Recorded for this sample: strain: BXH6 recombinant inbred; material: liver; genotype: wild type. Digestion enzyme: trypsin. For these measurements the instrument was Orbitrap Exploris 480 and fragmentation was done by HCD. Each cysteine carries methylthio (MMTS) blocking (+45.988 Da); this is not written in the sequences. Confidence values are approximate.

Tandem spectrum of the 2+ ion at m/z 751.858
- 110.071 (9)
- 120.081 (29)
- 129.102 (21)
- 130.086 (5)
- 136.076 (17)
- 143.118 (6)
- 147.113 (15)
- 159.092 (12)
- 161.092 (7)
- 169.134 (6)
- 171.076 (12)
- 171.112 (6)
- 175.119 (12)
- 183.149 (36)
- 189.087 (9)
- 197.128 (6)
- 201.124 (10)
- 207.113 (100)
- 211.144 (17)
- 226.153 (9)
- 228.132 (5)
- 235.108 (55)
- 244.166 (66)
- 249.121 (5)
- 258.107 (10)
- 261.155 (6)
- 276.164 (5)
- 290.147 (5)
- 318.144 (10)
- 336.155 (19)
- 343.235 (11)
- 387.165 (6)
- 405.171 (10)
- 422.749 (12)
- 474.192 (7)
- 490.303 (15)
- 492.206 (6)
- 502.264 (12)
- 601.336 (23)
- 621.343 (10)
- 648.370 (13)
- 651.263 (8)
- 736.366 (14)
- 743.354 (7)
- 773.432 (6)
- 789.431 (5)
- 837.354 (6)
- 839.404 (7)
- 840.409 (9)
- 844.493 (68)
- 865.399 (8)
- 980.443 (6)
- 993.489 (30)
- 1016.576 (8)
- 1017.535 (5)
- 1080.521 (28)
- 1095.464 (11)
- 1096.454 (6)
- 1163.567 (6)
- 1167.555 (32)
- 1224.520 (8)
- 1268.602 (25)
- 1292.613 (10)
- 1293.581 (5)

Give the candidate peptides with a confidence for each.
SFTSSCPVSAFVPK
Confidence in the match: 99%

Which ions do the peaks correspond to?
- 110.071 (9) [none]
- 120.081 (29) [imm(F)]
- 129.102 (21) [y1-H2O]
- 130.086 (5) [y1-NH3]
- 136.076 (17) [none]
- 143.118 (6) [none]
- 147.113 (15) [y1]
- 159.092 (12) [none]
- 161.092 (7) [int(TS-CO)]
- 169.134 (6) [int(PV-CO)]
- 171.076 (12) [int(TS-H2O)]
- 171.112 (6) [none]
- 175.119 (12) [none]
- 183.149 (36) [none]
- 189.087 (9) [int(TS)]
- 197.128 (6) [int(PV)]
- 201.124 (10) [none]
- 207.113 (100) [a2]
- 211.144 (17) [none]
- 226.153 (9) [y2-H2O]
- 228.132 (5) [none]
- 235.108 (55) [b2]
- 244.166 (66) [y2]
- 249.121 (5) [int(FT)]
- 258.107 (10) [none]
- 261.155 (6) [none]
- 276.164 (5) [none]
- 290.147 (5) [none]
- 318.144 (10) [b3-H2O]
- 336.155 (19) [b3]
- 343.235 (11) [y3]
- 387.165 (6) [none]
- 405.171 (10) [none]
- 422.749 (12) [y8++]
- 474.192 (7) [none]
- 490.303 (15) [y4]
- 492.206 (6) [b5-H2O]
- 502.264 (12) [int(PVSAF)]
- 601.336 (23) [int(PVSAFV)]
- 621.343 (10) [none]
- 648.370 (13) [y6]
- 651.263 (8) [none]
- 736.366 (14) [none]
- 743.354 (7) [none]
- 773.432 (6) [none]
- 789.431 (5) [none]
- 837.354 (6) [none]
- 839.404 (7) [none]
- 840.409 (9) [none]
- 844.493 (68) [y8]
- 865.399 (8) [none]
- 980.443 (6) [none]
- 993.489 (30) [y9]
- 1016.576 (8) [none]
- 1017.535 (5) [none]
- 1080.521 (28) [y10]
- 1095.464 (11) [none]
- 1096.454 (6) [none]
- 1163.567 (6) [none]
- 1167.555 (32) [y11]
- 1224.520 (8) [none]
- 1268.602 (25) [y12]
- 1292.613 (10) [none]
- 1293.581 (5) [none]